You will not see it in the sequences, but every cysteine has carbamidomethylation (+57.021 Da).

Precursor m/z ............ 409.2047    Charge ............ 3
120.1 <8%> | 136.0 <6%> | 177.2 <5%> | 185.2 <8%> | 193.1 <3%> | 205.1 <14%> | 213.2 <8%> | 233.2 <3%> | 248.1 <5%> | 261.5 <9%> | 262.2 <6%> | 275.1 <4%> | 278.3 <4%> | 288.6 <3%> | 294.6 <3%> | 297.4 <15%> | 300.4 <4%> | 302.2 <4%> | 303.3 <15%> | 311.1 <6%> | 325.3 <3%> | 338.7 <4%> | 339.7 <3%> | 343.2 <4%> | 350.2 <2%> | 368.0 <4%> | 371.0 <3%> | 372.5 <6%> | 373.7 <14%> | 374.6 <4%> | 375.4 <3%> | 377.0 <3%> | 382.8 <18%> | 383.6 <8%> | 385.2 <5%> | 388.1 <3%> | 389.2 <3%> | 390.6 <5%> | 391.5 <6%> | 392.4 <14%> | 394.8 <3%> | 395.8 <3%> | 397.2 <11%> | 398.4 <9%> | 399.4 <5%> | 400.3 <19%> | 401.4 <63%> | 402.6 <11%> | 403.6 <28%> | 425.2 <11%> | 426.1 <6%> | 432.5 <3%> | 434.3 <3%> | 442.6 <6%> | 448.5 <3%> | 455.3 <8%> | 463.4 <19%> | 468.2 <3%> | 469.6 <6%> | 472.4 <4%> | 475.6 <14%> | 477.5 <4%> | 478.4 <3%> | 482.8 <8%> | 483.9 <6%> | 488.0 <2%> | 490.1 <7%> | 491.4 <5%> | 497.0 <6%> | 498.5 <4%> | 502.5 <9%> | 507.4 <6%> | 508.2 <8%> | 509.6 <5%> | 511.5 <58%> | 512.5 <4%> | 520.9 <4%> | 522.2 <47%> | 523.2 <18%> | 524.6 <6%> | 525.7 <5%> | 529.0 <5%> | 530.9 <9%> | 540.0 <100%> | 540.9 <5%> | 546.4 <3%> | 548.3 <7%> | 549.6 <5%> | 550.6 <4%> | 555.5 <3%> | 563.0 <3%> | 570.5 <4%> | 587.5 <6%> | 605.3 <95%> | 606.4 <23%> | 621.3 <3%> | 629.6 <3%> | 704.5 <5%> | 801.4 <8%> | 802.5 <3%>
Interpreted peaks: 248.1: y2 +TK; 385.2: y3 +H; 548.3: y4 +Y; 605.3: y5 +G; 303.3: y5^2; 801.4: y7 +PV; 401.4: y7^2; 511.5: y9^2 +GY; 540.0: y10^2 +G; 205.1: b2 +FG; 425.2: b4 +GY; 522.2: b5 +P; 261.5: b5^2; 621.3: b6 +V; 392.4: y7-18^2; 502.5: y9-18^2; 530.9: y10-18^2; 397.2: a4; 403.6: p-18^3; 136.0: immonium Y; 523.2: b5+i; 606.4: y5+i; 802.5: y7+i
Possible sequences:
- FGGYPVGYHTK	confident, 99%
Intensity explained: 57%
Backbone bonds with an ion: 8 of 10
Order not fixed by the main ion series: G3-Y4, T10-K11

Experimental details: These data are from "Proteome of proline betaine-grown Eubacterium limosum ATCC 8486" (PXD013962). The sample under study is from Eubacterium limosum. Sample conditions: strain: ATCC 8486; material: cells; medium: defined medium with 50 mM proline betaine; treatment: growth substrate proline betaine. Protein digestion was performed with trypsin. MS used: Orbitrap Fusion. Expect fragment mass errors of up to 0.5 m/z.